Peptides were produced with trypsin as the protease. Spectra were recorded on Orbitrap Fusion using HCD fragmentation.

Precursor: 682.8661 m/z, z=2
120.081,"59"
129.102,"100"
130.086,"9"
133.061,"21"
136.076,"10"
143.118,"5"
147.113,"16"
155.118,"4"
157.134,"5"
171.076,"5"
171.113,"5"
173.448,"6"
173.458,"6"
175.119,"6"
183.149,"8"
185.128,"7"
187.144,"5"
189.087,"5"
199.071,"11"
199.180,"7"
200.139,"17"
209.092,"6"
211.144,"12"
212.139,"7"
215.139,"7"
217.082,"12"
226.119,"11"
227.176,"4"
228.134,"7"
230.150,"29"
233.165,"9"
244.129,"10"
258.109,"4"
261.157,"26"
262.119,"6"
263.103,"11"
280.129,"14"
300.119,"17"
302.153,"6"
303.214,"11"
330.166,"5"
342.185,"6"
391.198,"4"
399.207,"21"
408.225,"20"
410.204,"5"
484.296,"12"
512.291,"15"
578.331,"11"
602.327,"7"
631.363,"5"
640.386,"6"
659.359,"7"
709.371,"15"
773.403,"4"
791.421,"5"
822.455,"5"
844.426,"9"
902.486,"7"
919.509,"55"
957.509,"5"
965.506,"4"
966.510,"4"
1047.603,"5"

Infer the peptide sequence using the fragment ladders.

Neutral precursor mass: 1363.718 Da, from m/z 682.8661 at charge 2+.

Reading from the C-terminal end, the y series starts at water plus a proton (19.018):
y1 147.113: +128.095 = K
y2 261.157: +114.044 = N
y3 408.225: +147.068 = F
y5 578.331: +170.106 = a gap that could be A + V, or G + L/I
y6 709.371: +131.040 = M
y7 822.455: +113.084 = L/I
y8 919.509: +97.054 = P
y9 1047.603: +128.094 = K
From the last y ion to the intact peptide (MH+): 317.12 = a gap that could be M + W

In the b series, reading runs from the N-terminus and begins at a proton (1.007):
b2 217.082: +216.075 = a gap that could be D + T, or E + S
b 844.426: +627.344 = unidentified residues
b 957.509: +113.083 = L/I
Last b ion to MH+ minus water: 389.21 = unidentified residues

Given the precursor mass, the b ion at 217.082 and the y ion at 1047.603 break bonds that are 101.05 apart: T
Given the precursor mass, the b ion at 844.426 and the y ion at 578.331 break bonds that are 57.02 apart: G

So far the sequence reads <216.075>TKPLMGLFNK, with masses in place of the unread parts. Read L as L or I.

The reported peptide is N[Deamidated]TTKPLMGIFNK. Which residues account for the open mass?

N[Deamidated]T accounts for the 216.075 gap (calc. 216.075).
Its calculated mass is 1363.717 Da, and the precursor gives 1363.718.

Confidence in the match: 0.98
Peak labels: y1 = 147.113, y2 = 261.157, y3 = 408.225, y5 = 578.331, y6 = 709.371, y7 = 822.455, y8 = 919.509, y9 = 1047.603, b2 = 217.082, b8 = 844.426, b9 = 957.509, y1-H2O = 129.102, y1-NH3 = 130.086, y2-NH3 = 244.129, y3-NH3 = 391.198, y8-NH3 = 902.486, b2-H2O = 199.071, b3-H2O = 300.119, a2 = 189.087, int. LMG = 302.153, int. PLM = 342.185, int. PLMG = 399.207, int. PLMGI = 512.291, int. PLMGIF = 659.359, imm F = 120.081